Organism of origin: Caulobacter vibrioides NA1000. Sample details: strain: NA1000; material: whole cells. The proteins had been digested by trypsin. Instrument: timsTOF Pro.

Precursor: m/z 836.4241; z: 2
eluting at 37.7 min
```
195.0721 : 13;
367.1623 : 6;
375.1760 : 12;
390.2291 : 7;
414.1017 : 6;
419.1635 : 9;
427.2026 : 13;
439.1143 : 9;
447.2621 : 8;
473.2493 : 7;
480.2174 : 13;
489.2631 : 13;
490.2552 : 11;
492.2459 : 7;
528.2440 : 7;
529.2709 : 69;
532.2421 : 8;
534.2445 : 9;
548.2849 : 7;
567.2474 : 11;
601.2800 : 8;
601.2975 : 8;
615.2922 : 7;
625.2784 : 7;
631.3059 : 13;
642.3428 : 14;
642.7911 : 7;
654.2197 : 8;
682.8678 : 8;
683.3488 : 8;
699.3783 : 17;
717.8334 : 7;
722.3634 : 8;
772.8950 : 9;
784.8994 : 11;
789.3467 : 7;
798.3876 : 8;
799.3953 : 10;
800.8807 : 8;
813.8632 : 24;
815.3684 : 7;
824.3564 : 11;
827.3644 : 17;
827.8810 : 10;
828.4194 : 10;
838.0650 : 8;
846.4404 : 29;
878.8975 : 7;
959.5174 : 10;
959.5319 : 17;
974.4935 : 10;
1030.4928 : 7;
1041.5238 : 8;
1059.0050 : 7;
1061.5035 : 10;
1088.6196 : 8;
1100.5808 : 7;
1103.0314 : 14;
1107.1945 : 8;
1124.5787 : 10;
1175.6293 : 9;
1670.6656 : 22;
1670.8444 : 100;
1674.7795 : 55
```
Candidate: GAGGPSASQLFGIGPAER [90%]
Elemental formula: C72H114N22O24 | Mass error: -2.4 ppm | Neutral mass: 1670.834 Da
Interpreted peaks:
b7-H2O 480.22
y5 529.27
b8-H2O 567.25
y7 699.38
y17-NH3++ 799.40
y8 846.44
y9 959.53
b12 1030.49